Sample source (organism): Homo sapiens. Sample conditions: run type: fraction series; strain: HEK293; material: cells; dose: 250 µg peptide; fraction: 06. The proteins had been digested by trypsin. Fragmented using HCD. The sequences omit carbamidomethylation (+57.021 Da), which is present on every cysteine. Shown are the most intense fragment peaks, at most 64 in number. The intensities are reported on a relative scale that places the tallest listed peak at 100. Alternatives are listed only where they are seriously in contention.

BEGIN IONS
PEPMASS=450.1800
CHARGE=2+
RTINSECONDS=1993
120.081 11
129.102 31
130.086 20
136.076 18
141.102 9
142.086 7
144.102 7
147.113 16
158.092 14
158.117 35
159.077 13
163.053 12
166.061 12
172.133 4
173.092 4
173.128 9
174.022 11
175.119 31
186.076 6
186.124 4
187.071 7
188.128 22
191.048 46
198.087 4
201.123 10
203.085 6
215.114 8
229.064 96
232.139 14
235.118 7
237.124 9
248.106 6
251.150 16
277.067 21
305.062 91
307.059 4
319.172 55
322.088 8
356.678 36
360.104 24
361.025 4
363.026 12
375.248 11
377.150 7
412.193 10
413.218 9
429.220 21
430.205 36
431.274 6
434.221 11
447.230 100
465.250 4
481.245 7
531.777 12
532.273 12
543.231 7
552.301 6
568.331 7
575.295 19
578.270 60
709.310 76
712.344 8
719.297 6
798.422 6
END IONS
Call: (carb)-M(ox)MMQSGR
Confidence in the match: 99%
PTMs: carbamylation on the N-terminus and oxidation on M1
Peak identities: {"175.119": "y1", "232.139": "y2", "319.172": "y3", "447.230": "y4", "578.270": "y5", "709.310": "y6", "191.048": "b1", "322.088": "b2", "158.092": "y1-NH3", "215.114": "y2-NH3", "429.220": "y4-H2O", "430.205": "y4-NH3", "163.053": "a1"}